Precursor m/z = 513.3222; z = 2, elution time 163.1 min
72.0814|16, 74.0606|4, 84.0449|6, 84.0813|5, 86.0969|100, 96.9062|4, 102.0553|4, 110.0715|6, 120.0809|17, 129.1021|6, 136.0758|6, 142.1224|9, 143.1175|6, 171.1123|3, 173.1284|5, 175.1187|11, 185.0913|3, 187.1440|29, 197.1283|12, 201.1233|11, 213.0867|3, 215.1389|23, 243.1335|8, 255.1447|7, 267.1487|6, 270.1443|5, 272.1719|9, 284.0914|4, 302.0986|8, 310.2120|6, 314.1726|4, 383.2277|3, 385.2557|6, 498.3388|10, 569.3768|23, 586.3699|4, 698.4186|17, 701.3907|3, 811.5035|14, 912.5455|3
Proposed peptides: {"ITLEALLPR": 0.99}
Modified residues: none | Calculated monoisotopic mass: 1024.6281 Da | Cleavages seen: 8 of 8 | Observed mass: 1024.630 Da | Residues whose order the peaks leave open: none
Fragment matches:
  74.0606 imm(T)
  84.0449 imm(E-H2O)
  86.0969 imm(L/I)
  102.0553 imm(E)
  175.1187 y1
  187.1440 a2
  197.1283 b2-H2O
  215.1389 b2
  243.1335 internal LE
  255.1447 y2-NH3
  272.1719 y2
  310.2120 b3-H2O
  314.1726 internal LEA
  385.2557 y3
  498.3388 y4
  569.3768 y5
  698.4186 y6
  811.5035 y7
  912.5455 y8

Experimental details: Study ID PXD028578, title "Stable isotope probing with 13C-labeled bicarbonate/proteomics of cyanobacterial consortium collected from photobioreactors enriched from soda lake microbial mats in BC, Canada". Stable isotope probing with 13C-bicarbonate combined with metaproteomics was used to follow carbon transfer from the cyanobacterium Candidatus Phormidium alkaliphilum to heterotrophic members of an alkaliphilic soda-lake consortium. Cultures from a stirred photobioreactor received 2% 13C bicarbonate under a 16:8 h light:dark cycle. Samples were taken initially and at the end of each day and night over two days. The sample: organism: cyanobacterial consortium (Candidatus Phormidium alkaliphilum with heterotrophic bacteria); material: cell pellet; treatment: 13C-bicarbonate (2% 13C); setting: stirred photobioreactor, 16:8 h light:dark. The protease used was trypsin. Which instrument and fragmentation? Q Exactive and HCD.